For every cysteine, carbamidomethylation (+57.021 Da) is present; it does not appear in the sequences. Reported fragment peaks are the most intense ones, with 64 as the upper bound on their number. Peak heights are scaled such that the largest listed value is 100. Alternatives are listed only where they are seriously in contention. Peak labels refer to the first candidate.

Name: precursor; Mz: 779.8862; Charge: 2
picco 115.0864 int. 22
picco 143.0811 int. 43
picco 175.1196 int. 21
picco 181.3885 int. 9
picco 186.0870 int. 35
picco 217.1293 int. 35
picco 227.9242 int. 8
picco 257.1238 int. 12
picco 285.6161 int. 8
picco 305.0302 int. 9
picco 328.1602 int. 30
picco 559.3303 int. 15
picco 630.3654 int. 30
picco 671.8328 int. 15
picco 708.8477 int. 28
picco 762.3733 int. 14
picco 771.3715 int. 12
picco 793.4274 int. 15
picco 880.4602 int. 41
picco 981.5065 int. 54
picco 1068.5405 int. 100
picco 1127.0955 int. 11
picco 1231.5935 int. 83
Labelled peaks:
m/z 175.1196: y1 +R
m/z 559.3303: y4 +QQK
m/z 630.3654: y5 +A
m/z 793.4274: y6 +Y
m/z 880.4602: y7 +S
m/z 981.5065: y8 +T
m/z 1068.5405: y9 +S
m/z 1231.5935: y10 +Y
m/z 708.8477: y12++ +GQ
m/z 143.0811: b2 +AA
m/z 328.1602: b4 +GQ
m/z 115.0864: a2
m/z 771.3715: parent-NH3++
m/z 186.0870: int(GQ)
m/z 257.1238: int(QQ)
Possible identities:
* AAGQYSTSYAQQKR (secure, 99%)
Modified residues: none
Intensity explained: 83%
Cleavages seen: 9 of 13
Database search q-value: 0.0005

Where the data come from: The study covers Homo sapiens and Mus musculus. The proteins had been digested by trypsin. Recorded on Q Exactive.